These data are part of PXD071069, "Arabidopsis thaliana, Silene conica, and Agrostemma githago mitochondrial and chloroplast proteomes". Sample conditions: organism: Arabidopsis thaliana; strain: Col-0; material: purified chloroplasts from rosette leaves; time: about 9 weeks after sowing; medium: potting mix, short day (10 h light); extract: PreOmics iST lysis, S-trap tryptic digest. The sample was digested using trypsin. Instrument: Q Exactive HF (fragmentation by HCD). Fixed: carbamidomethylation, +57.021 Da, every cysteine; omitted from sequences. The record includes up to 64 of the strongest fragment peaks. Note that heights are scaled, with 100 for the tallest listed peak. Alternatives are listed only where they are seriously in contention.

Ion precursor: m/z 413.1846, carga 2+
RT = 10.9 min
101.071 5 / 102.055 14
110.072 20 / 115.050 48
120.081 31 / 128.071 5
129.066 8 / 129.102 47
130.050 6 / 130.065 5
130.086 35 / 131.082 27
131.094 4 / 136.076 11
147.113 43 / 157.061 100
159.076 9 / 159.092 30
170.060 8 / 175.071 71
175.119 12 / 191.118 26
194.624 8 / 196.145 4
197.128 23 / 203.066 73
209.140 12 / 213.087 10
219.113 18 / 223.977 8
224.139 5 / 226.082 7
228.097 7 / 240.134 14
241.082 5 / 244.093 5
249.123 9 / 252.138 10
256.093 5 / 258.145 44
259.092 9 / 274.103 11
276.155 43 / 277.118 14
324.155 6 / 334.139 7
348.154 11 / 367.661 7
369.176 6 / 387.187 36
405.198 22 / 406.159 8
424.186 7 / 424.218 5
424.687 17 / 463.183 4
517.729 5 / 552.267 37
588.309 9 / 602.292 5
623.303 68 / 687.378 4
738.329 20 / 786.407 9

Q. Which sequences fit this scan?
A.
- SDAFEEK | very strong, 99%

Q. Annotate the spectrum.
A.
102.055  E immonium
120.081  F immonium
129.102  y(1)-H2O
130.086  y(1)-NH3
147.113  y(1)
175.071  a(2)
191.118  internal AF-CO
203.066  b(2)
219.113  internal AF
241.082  internal EE-H2O
249.123  internal FE-CO
256.093  b(3)-H2O
258.145  y(2)-H2O
259.092  internal EE
274.103  b(3)
276.155  y(2)
277.118  internal FE
334.139  internal DAF
348.154  internal AFE
387.187  y(3)-H2O
405.198  y(3)
406.159  internal FEE
463.183  internal DAFE
552.267  y(4)
623.303  y(5)
738.329  y(6)

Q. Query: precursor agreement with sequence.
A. The calculated m/z comes out at 413.1849, for an error of -0.7 ppm.

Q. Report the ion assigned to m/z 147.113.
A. The identity of the m/z 147.113 peak is y(1): the last residue (K), charge 1+.

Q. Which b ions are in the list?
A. b2 and b3.